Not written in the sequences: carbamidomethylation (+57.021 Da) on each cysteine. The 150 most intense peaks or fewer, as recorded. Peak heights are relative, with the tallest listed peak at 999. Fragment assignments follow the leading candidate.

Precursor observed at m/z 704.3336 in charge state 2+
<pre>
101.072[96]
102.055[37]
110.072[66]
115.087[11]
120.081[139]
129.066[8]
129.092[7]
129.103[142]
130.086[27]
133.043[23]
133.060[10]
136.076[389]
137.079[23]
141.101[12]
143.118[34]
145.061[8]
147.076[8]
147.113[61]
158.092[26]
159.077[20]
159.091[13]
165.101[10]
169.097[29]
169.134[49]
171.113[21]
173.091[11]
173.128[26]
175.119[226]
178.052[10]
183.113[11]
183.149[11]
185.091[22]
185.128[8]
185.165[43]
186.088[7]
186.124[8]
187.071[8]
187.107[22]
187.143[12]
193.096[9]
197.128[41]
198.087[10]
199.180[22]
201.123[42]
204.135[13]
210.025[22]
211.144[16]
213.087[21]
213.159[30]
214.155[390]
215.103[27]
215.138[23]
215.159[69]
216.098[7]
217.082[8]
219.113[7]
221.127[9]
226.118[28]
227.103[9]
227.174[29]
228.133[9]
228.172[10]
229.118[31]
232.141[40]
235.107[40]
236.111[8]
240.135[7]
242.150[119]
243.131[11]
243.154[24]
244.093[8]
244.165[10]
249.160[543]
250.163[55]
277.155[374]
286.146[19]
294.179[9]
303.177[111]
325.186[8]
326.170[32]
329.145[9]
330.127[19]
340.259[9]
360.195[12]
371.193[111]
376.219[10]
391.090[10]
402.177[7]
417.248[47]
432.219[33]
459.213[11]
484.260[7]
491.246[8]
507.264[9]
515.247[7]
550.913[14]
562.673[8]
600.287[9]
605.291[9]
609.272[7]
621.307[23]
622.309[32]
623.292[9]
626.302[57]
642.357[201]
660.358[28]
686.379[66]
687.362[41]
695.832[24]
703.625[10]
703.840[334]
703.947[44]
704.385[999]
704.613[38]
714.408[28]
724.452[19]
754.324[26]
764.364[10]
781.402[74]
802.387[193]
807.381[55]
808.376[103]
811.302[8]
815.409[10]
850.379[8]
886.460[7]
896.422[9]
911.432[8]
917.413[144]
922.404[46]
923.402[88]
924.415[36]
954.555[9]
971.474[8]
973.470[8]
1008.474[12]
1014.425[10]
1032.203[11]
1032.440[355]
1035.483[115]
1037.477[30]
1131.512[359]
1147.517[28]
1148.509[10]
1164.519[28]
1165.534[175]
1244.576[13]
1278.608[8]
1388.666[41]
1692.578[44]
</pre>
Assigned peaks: 175.119 y1 +R | 303.177 y2 +Q | 432.219 y3 +E | 642.357 y5 +PL | 802.387 y6 +C | 917.413 y7 +D | 459.213 y7²⁺ | 1032.440 y8 +D | 1131.512 y9 +V | 277.155 b2 +YL | 376.219 b3 +V | 491.246 b4 +D | 158.092 y1-NH3 | 1014.425 y8-H2O | 249.160 a2 | 183.149 int. PL-CO | 185.165 int. LV-CO | 187.107 int. VD-CO | 211.144 int. PL | 213.159 int. LV | 215.103 int. VD | 330.127 int. VDD | 371.193 int. LEQ | 391.090 int. DDC | 101.072 imm. Q | 102.055 imm. E | 133.043 imm. C(cam) | 136.076 imm. Y | 137.079 imm. Y M+1 | 250.163 a2 M+1
Top hit: YLVDDCPLEQR
Est. probability: 0.99
PTMs: only the fixed ones
Share of listed intensity explained: 42%
Protein match: Importin N-terminal domain-containing protein (BJF96_g10007, A0A2J8BPG2)

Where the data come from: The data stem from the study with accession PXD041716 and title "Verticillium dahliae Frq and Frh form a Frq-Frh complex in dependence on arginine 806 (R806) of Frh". The biological material was derived from Verticillium dahliae JR2. Conditions of this sample: strain: JR2; material: mycelium; medium: simulated xylem medium; time: 2 days; extract: GFP pull-down eluate. enzyme=trypsin. MS instrument: Q Exactive HF. These are deconvoluted peaks, so an ion of higher charge, the precursor included, can appear at its 1+ m/z.